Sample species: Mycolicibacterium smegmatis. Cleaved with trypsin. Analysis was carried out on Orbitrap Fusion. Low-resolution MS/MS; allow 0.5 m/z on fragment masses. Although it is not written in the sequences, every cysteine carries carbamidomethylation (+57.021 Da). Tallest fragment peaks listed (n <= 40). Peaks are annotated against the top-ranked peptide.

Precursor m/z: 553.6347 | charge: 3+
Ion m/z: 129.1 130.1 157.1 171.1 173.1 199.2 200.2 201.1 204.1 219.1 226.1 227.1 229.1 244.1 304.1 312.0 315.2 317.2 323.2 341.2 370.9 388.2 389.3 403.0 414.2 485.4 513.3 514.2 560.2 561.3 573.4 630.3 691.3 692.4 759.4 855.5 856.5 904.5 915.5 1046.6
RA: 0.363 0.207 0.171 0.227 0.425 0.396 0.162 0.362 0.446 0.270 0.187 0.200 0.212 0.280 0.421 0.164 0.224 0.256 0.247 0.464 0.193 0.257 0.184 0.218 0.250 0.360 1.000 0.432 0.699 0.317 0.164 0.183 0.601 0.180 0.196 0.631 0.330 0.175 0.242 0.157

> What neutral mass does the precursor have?
A neutral mass of 1657.882 Da follows from (m/z − 1.00728) × 3.

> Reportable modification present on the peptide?
Negative.

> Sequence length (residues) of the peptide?
A total of 16 residues.

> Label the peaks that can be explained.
{"a(1) or y(1)-H2O": 129.1, "y(2)": 204.1, "y(3)": 317.2, "y(4)": 388.2, "y(8)++": 403.0, "b(4)": 414.2, "b(5)": 513.3, "b(5) M+1": 514.2, "y(6)": 560.2, "y(6) M+1": 561.3, "y(7)": 691.3, "y(7) M+1": 692.4, "b(8)": 855.5, "b(8) M+1": 856.5}

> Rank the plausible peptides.
RAVSVVENLMGDALGK
Match confidence: confident, 99%
Close rivals: none close

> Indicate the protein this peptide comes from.
PgPepO oligopeptidase Metallo peptidase MEROPS family M13 (MSMEI_0227, I7FCS2), residues 333 to 348.

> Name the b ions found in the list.
b4, b5 and b8.